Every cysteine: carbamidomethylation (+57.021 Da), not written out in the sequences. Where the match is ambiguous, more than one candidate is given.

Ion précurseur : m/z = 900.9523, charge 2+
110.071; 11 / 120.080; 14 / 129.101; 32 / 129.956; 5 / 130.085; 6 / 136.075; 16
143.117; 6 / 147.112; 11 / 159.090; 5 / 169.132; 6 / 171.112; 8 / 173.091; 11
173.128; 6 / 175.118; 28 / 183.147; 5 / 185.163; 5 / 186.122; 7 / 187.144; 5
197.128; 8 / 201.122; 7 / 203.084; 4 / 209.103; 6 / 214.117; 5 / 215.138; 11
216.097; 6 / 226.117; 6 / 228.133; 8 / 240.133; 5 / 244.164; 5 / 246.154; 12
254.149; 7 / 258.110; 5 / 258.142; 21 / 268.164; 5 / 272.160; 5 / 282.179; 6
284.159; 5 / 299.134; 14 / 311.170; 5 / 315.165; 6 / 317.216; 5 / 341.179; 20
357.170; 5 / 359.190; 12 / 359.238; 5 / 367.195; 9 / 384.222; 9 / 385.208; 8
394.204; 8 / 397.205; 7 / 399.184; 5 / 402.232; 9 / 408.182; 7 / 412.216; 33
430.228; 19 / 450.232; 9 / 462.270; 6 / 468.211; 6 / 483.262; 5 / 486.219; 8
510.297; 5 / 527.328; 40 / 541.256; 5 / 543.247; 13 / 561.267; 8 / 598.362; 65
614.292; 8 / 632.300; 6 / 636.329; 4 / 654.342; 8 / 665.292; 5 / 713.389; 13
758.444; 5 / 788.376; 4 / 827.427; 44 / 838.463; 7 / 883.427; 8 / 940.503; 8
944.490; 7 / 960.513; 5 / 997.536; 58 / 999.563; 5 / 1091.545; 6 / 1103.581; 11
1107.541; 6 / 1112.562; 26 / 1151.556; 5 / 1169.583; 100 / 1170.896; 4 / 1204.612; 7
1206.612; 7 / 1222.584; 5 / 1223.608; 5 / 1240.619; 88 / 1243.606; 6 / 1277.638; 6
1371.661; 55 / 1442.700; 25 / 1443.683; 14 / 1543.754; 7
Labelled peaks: 1169.583 = y12+, 1240.619 = y13+, 598.362 = y6+, 997.536 = y10+, 1371.661 = y14+, 827.427 = y8+, 527.328 = y5+, 412.216 = b5-H2O+, 175.118 = y1+, 1112.562 = y11+, 1442.700 = y15+, 258.142 = b3+, 341.179 = b4-H2O+, 430.228 = b5+, 713.389 = y7+, 246.154 = y2+, 359.190 = b4+, 173.091 = TA internal, 215.138 = LT internal, 402.232 = a5+, 940.503 = y9+, 171.112 = GL internal, 197.128 = LT-H2O internal, 561.267 = b6+, 228.133 = IN internal, 614.292 = b7-H2O+, 1543.754 = y16+, 254.149 = GLT-H2O internal, 143.117 = GL-CO internal, 632.300 = b7+, 282.179 = PAL internal, 272.160 = GLT internal, 1223.608 = y13-NH3+, 510.297 = y5-NH3+, 1151.556 = y12-H2O+, 187.144 = LT-CO internal, 359.238 = y3+, 240.133 = b3-H2O+, 203.084 = AM internal
Shortlist:
  SGLTAMAGDGINDAPALAR - 0.99
Modified residues: none
Chemical formula: C74H125N23O27S
Monoisotopic mass: 1799.8836 Da
Precursor mass error: +3.6 ppm
Matched intensity: 64%
Cleavages seen: 15 of 18
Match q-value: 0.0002
Measured neutral mass: 1799.890 Da

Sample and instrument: Conditions of this sample: organism: human gut metagenome; material: feces (ex vivo cultured gut microbiota). Digestion protease: trypsin. These are HCD spectra acquired on Orbitrap Exploris 480.